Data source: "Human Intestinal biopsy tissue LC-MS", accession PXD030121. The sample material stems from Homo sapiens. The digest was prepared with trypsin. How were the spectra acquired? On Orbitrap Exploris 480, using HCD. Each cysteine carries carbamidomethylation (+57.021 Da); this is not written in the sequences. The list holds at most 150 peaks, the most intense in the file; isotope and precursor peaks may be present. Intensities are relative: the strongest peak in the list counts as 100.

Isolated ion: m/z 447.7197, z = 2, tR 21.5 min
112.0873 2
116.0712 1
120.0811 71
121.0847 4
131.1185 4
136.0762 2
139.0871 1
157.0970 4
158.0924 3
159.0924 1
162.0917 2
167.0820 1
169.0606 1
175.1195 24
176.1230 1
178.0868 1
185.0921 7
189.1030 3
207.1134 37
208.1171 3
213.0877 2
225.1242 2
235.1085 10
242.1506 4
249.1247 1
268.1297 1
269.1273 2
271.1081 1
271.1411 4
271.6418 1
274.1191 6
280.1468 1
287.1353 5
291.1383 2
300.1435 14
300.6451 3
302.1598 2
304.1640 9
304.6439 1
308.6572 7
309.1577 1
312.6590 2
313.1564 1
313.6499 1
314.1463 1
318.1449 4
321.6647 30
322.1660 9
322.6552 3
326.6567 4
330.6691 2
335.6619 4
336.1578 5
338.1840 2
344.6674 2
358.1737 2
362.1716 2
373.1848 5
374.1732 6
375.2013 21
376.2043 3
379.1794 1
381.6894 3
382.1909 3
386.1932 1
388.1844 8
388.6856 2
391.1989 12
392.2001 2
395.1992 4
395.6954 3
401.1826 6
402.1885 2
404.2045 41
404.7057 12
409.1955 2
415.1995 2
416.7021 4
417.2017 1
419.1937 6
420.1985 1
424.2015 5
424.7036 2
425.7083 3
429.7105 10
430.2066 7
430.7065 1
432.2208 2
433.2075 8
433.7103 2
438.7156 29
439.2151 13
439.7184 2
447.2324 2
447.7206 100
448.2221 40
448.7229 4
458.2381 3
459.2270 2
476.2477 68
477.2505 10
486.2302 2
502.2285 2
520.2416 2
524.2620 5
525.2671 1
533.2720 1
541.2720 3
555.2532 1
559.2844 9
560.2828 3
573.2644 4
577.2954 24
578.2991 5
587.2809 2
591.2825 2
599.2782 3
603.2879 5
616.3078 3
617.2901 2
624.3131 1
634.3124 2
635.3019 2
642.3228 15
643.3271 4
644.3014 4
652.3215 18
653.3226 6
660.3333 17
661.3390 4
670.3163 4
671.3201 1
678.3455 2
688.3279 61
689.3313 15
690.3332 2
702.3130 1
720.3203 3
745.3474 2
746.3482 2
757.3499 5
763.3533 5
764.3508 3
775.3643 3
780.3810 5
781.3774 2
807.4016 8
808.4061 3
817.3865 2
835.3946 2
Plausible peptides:
1. NLFSEER: 45%
2. (carb)-LFATDER: 15%
Peak annotations (top candidate): 112.0873 Imm-R-NH3, 120.0811 Imm-F, 121.0847 Imm-F+i, 158.0924 y1-NH3, 175.1195 y1, 176.1230 y1+i, 287.1353 y2-NH3, 304.1640 y2, 358.1737 b3-NH3, 375.2013 b3, 376.2043 b3+i, 381.6894 y6-H2O(2+), 382.1909 y6-NH3(2+), 415.1995 y3-H2O, 433.2075 y3, 438.7156 precursor-H2O(2+), 439.2151 precursor-H2O(2+)+i, 439.7184 precursor-H2O(2+)+2i, 447.7206 precursor(2+), 448.2221 precursor(2+)+i, 448.7229 precursor(2+)+2i, 502.2285 y4-H2O, 520.2416 y4, 573.2644 b5-H2O, 591.2825 b5, 702.3130 b6-H2O, 720.3203 b6, 763.3533 y6-NH3, 764.3508 y6-NH3+i, 780.3810 y6, 781.3774 y6+i